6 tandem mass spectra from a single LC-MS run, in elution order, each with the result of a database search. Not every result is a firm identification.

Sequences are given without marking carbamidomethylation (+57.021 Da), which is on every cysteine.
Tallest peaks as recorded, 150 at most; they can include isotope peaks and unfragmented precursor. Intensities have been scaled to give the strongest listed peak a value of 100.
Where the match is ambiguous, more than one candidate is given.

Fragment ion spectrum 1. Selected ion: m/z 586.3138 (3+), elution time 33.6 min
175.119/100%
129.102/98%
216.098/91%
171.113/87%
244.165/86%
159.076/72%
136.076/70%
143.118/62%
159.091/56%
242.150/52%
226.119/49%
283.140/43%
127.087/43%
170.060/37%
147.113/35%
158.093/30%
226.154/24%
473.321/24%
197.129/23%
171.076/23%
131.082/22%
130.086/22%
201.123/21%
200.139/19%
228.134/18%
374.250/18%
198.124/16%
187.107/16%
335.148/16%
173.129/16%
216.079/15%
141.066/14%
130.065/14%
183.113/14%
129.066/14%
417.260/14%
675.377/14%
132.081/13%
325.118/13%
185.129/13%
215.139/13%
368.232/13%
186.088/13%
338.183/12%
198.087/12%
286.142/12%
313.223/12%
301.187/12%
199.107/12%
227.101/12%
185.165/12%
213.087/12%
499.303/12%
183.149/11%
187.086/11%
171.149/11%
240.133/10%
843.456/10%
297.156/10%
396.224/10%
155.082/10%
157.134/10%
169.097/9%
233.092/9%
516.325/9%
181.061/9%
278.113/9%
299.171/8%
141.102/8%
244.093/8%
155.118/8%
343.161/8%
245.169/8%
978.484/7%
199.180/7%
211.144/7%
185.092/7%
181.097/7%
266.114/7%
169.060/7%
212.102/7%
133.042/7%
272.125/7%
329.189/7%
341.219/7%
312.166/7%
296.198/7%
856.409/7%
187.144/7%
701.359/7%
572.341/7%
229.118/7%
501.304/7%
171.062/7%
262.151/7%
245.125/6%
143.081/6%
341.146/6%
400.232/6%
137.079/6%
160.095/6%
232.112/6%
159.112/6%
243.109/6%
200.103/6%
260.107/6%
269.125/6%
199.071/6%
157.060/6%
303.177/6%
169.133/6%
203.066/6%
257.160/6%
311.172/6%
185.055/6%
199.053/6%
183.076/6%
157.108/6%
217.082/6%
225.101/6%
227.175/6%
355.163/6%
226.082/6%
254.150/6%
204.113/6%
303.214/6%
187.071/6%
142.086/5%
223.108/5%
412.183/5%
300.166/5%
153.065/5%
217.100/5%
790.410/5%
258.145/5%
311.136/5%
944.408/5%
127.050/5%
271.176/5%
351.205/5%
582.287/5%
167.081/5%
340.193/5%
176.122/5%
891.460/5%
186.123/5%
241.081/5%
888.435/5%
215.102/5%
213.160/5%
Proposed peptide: unknown

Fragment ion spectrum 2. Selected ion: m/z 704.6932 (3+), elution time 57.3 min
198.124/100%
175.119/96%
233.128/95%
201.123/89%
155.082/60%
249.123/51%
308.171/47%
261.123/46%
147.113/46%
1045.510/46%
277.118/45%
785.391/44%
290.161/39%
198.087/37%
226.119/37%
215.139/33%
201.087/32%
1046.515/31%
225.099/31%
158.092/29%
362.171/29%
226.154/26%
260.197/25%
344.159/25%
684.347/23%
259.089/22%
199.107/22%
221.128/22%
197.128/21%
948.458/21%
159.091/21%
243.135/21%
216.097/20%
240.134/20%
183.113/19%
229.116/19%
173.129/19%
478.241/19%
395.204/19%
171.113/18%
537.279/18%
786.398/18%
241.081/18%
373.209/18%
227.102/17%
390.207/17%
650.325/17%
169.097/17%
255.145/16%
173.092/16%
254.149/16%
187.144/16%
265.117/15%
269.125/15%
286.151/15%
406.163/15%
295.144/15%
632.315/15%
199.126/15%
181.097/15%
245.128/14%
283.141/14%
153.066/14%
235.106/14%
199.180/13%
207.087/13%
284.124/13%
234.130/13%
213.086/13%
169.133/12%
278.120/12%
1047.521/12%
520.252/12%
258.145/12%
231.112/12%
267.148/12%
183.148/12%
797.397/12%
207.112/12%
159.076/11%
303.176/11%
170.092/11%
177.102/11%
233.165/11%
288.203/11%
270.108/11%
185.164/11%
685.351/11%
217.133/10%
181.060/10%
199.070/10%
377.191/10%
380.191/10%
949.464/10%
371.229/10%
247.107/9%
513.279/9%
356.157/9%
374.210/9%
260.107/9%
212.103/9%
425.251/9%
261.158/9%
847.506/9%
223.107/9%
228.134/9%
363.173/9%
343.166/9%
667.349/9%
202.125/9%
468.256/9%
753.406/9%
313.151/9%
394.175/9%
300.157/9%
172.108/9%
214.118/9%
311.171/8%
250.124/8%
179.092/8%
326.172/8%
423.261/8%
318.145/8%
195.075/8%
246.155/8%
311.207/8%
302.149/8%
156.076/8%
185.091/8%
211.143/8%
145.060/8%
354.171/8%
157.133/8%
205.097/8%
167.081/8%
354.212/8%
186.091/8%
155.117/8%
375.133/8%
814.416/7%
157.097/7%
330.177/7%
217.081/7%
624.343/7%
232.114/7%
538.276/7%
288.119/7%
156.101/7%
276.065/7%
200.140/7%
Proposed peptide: no confident match

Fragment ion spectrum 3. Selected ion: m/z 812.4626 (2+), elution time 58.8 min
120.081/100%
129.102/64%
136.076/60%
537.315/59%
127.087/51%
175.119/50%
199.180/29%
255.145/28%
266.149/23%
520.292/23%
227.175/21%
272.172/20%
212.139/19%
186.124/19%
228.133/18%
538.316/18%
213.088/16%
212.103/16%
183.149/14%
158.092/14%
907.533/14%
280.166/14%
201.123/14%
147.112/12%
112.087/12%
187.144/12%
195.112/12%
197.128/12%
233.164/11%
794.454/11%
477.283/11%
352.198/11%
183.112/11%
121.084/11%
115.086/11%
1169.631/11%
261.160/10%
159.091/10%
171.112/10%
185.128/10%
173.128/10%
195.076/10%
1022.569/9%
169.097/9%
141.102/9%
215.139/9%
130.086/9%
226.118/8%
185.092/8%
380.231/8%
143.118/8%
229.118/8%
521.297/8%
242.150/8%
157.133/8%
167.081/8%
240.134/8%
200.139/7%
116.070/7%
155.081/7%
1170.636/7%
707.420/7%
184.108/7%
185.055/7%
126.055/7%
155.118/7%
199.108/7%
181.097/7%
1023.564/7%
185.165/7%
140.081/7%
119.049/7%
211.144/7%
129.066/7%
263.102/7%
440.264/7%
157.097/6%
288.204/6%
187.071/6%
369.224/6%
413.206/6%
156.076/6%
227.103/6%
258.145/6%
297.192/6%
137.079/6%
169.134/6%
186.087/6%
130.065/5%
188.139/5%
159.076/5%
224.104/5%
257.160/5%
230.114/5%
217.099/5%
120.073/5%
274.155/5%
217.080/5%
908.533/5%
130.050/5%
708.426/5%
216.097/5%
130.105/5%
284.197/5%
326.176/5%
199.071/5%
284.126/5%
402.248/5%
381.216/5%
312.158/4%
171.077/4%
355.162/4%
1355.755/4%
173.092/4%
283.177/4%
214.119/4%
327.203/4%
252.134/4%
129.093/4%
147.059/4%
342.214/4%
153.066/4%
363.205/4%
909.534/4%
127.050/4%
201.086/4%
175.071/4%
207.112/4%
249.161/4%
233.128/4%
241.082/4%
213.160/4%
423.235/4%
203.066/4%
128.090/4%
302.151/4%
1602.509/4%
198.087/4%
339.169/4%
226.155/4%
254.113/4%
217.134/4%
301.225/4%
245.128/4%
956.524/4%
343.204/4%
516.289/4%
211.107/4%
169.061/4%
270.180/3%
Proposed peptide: ILGK(+43.01)FDLSGIPPAPR
Posterior probability: 0.90
Labelled peaks: 112.087: Imm-R-NH3; 120.081: Imm-F; 121.084: Imm-F M+1; 158.092: y1-NH3; 175.119: y1; 199.180: a2; 227.175: b2; 240.134: internal LSG-H2O; 255.145: y2-NH3; 258.145: internal LSG; 266.149: internal PPA; 272.172: y2; 284.197: b3; 342.214: internal LGK(+43.01); 363.205: internal PPAP; 423.235: y4-NH3; 440.264: y4; 520.292: y5-NH3; 521.297: y5-NH3 M+1; 537.315: y5; 538.316: y5 M+1; 707.420: y7; 708.426: y7 M+1; 794.454: y8; 907.533: y9; 908.533: y9 M+1; 909.534: y9 M+2; 956.524: b9-H2O; 1022.569: y10; 1023.564: y10 M+1; 1169.631: y11; 1170.636: y11 M+1

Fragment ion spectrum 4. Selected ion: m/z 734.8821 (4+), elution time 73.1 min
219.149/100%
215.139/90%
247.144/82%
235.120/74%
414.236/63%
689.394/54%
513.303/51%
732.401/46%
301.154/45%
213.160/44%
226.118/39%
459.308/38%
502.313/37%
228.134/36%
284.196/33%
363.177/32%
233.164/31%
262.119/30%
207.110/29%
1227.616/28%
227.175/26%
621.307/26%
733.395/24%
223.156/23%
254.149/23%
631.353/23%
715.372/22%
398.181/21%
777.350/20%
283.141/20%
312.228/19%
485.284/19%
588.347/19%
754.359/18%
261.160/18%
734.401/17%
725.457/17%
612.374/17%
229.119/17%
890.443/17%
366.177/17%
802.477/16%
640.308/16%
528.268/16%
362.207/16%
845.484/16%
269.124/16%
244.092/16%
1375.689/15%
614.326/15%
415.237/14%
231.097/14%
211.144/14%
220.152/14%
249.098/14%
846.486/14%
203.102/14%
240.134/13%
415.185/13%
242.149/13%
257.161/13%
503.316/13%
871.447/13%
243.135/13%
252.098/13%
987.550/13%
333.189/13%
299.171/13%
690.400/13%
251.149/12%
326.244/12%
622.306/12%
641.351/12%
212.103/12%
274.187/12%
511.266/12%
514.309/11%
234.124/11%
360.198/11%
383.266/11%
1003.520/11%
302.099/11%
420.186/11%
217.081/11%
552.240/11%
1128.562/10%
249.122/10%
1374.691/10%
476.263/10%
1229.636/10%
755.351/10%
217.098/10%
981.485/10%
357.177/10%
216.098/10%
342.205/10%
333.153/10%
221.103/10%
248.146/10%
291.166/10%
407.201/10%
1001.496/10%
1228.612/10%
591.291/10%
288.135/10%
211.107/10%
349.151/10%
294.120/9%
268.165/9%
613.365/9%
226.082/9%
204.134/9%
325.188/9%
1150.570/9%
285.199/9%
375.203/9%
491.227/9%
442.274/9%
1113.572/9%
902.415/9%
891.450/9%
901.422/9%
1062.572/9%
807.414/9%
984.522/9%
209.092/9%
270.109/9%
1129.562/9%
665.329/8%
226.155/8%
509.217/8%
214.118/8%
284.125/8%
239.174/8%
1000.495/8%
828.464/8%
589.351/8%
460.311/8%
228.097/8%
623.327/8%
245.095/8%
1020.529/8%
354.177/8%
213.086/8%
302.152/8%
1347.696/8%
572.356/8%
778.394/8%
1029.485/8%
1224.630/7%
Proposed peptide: unidentified

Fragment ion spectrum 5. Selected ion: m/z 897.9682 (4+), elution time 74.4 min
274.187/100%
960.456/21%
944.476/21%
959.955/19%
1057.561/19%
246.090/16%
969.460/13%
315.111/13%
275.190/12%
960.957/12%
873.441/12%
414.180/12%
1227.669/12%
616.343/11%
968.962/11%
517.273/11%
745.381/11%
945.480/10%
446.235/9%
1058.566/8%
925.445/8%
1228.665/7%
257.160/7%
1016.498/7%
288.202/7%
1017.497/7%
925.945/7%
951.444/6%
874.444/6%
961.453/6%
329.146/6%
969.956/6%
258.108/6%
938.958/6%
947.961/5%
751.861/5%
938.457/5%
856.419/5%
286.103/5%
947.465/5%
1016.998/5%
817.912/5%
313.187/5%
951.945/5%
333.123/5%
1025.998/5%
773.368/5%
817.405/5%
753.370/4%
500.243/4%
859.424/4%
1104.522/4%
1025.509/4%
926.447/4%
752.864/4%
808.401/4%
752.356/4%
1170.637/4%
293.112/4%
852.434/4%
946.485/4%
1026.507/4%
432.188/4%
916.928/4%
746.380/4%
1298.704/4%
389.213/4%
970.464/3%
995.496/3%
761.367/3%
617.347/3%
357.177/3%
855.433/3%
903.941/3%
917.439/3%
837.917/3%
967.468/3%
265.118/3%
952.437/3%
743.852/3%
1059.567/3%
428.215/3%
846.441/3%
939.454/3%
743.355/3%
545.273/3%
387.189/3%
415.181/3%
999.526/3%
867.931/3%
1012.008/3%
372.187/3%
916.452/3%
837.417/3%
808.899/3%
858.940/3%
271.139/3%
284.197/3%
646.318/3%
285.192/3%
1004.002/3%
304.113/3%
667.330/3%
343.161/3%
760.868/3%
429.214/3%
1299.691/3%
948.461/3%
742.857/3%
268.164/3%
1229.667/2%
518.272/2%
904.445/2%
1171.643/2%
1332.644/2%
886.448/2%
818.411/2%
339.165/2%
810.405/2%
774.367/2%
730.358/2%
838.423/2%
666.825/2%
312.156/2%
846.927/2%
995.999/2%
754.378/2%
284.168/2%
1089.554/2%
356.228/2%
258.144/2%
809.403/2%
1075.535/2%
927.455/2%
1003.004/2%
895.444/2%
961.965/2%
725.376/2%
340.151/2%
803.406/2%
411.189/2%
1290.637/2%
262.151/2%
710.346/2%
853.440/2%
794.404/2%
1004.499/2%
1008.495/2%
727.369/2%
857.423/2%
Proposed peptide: NMSVIAHVDHGK(+43.01)STLTDSLVAAAGIIAQEVAGDVR
Posterior probability: 0.90
Labelled peaks: 246.090: b2; 257.160: y2-NH3; 258.108: internal QE; 271.139: internal AAAG; 274.187: y2; 275.190: y2 M+1; 284.197: internal VIA; 286.103: internal TDS-H2O; 304.113: internal TDS; 313.187: internal IAQ; 315.111: b3-H2O; 329.146: internal AQE; 333.123: b3; 339.165: internal QEV-H2O; 343.161: internal VAGD; 357.177: internal QEV; 372.187: y3-NH3; 389.213: y3; 414.180: b4-H2O; 415.181: b4-H2O M+1; 428.215: y8-H2O^2; 432.188: b4; 446.235: y4; 500.243: y5-NH3; 517.273: y5; 518.272: y5 M+1; 545.273: b5; 616.343: y6; 617.347: y6 M+1; 666.825: b12^2; 667.330: b12^2 M+1; 710.346: b13^2; 725.376: a7; 727.369: y7-H2O; 745.381: y7; 746.380: y7 M+1; 751.861: b14-H2O^2; 753.370: b7; 754.378: b7 M+1; 760.868: b14^2; 761.367: b14^2 M+1; 808.401: b15-H2O^2; 808.899: b15-H2O^2 M+1; 809.403: b15-H2O^2 M+2; 817.405: b15^2; 817.912: b15^2 M+1; 818.411: b15^2 M+2; 852.434: b8; 853.440: b8 M+1; 855.433: y8-H2O; 856.419: y8-NH3; 857.423: y8-NH3 M+1; 859.424: b16-NH3^2; 867.931: b16^2; 873.441: y8; 874.444: y8 M+1; 916.928: b17-NH3^2; 925.445: b17^2; 925.945: b17^2 M+1; 926.447: b17^2 M+2; 944.476: y9; 945.480: y9 M+1; 946.485: y9 M+2; 959.955: b18-H2O^2; 960.456: b18-H2O^2 M+1; 960.957: b18-H2O^2 M+2; 961.453: b18-H2O^2 M+3; 967.468: b9; 968.962: b18^2; 969.460: b18^2 M+1; 969.956: b18^2 M+2; 970.464: b18^2 M+3; 1016.498: b19-H2O^2; 1016.998: b19-H2O^2 M+1; 1017.497: b19-H2O^2 M+2; 1025.509: b19^2; 1057.561: y10; 1058.566: y10 M+1; 1059.567: y10 M+2; 1104.522: b10; 1170.637: y11; 1171.643: y11 M+1; 1227.669: y12; 1228.665: y12 M+1; 1229.667: y12 M+2; 1298.704: y13; 1332.644: b12

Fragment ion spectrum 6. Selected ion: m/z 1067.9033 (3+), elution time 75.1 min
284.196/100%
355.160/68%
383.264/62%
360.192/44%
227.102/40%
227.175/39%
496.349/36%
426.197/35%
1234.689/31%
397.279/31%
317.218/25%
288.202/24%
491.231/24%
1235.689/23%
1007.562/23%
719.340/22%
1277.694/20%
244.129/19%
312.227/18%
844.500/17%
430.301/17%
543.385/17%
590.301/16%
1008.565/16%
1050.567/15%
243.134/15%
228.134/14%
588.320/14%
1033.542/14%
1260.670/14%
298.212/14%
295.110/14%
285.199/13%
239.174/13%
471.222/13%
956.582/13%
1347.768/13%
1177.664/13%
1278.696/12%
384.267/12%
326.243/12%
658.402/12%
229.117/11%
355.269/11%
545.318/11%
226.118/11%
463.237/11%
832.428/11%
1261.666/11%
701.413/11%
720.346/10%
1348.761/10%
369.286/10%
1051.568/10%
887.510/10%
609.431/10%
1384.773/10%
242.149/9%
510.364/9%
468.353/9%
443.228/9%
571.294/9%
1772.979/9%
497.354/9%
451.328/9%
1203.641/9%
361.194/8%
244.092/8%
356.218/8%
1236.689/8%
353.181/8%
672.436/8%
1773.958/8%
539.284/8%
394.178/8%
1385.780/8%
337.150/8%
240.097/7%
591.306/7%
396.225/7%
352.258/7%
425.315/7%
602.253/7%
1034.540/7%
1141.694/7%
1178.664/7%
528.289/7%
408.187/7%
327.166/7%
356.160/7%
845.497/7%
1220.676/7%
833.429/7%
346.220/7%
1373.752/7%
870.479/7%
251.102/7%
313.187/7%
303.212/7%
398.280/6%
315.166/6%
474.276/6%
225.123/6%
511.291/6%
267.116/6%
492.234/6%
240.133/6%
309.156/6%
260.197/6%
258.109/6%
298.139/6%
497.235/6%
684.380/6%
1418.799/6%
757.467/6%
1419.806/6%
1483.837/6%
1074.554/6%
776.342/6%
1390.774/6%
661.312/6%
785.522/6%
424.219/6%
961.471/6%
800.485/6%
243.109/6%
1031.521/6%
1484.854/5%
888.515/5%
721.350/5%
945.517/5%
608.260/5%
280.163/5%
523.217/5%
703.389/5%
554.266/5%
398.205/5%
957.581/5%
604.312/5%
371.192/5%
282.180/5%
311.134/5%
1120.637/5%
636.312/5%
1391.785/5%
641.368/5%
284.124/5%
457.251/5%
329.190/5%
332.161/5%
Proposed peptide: no reliable match

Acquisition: Protease for the digest: trypsin. MS2 fragmentation method: HCD.